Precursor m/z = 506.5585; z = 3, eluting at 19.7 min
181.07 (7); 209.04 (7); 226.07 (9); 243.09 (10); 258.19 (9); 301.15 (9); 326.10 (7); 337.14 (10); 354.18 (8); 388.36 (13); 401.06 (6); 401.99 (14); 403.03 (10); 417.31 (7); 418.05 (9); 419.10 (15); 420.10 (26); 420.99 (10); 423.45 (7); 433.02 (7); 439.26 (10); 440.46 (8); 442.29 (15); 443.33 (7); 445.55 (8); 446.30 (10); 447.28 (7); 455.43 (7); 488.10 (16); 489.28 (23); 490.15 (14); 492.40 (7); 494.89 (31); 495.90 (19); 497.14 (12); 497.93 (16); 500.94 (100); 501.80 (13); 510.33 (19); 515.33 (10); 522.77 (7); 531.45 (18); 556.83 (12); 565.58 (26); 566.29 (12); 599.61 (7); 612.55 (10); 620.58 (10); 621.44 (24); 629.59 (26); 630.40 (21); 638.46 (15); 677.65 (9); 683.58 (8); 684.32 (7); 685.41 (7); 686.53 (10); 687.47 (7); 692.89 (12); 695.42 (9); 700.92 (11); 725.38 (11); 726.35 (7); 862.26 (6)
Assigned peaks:
439.26	y3
388.36	y6^2
695.42	y11^2
243.09	b2
258.19	y2-H2O
226.07	b2-NH3
354.18	b3-NH3
862.26	b7-H2O
510.33	y4 or y8^2
638.46	y5 or y10^2
686.53	b11^2 or y11-H2O^2
500.94	precursor-H2O^3
Peptide: QNQQEDHQAYEK, probability 99%
Formula: C62H92N20O25; Bonds covered: 4 of 11; Order not shown by the fragments: Q3-D6, H7-A9, Y10-K12

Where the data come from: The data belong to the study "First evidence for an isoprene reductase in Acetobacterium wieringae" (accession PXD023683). Recorded for this sample: organism: enrichment culture (Acetobacterium wieringae and Comamonas sp.); material: cells; medium: H2/bicarbonate minimal medium; treatment: no isoprene; time: 10 days. Protease used: trypsin. Instrument: Orbitrap Fusion Lumos, HCD. Fragment m/z values are accurate only to about 0.5.